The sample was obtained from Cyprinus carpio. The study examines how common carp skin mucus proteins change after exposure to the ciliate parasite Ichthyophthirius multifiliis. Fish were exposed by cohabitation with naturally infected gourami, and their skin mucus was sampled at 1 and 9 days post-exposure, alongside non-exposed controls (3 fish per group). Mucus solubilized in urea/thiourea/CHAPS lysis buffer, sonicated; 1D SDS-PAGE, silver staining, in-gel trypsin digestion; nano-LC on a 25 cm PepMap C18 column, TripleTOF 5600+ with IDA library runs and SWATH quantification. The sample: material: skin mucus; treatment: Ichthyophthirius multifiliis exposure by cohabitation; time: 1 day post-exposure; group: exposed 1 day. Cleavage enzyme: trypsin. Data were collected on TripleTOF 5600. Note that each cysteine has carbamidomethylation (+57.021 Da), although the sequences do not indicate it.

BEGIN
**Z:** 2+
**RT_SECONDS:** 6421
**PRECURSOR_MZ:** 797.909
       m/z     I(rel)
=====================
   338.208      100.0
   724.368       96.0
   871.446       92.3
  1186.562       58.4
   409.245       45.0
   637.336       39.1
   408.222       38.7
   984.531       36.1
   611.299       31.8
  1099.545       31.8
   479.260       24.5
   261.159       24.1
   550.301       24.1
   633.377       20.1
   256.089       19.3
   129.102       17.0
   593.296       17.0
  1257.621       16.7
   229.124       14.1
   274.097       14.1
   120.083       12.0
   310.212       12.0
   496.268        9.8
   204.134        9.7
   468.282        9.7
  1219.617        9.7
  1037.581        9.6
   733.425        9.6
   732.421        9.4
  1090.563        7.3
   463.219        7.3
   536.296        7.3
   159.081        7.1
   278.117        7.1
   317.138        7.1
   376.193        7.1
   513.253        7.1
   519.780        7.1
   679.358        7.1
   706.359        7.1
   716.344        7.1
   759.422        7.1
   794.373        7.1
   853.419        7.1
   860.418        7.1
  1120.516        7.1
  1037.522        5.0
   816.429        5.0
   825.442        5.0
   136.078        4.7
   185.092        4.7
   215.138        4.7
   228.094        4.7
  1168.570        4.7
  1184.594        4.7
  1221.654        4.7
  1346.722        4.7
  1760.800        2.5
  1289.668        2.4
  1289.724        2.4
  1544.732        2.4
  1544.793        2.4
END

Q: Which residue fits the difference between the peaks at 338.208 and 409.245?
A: Gap of 71.037 observed, consistent with residue mass 71.037 for alanine (A).

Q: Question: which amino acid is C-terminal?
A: It is lysine (K).

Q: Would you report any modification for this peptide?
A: The answer is yes: cyclisation to pyroglutamate on the N-terminus.

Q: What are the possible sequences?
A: [Gln->pyro-Glu]-QILASDLFSSAAFGGK
Match probability: 99%

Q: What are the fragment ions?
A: 204.134 y_2; 261.159 y_3; 408.222 y_4; 479.260 y_5; 550.301 y_6; 637.336 y_7; 724.368 y_8; 984.531 y_10; 1099.545 y_11; 1186.562 y_12; 1257.621 y_13; 338.208 b_3; 409.245 b_4; 496.268 b_5; 611.299 b_6; 871.446 b_8; 129.102 y_1-H2O; 706.359 y_8-H2O; 853.419 y_9-H2O; 1168.570 y_12-H2O; 593.296 b_6-H2O; 310.212 a_3; 468.282 a_5; 463.219 int. SDLF; 120.083 immonium F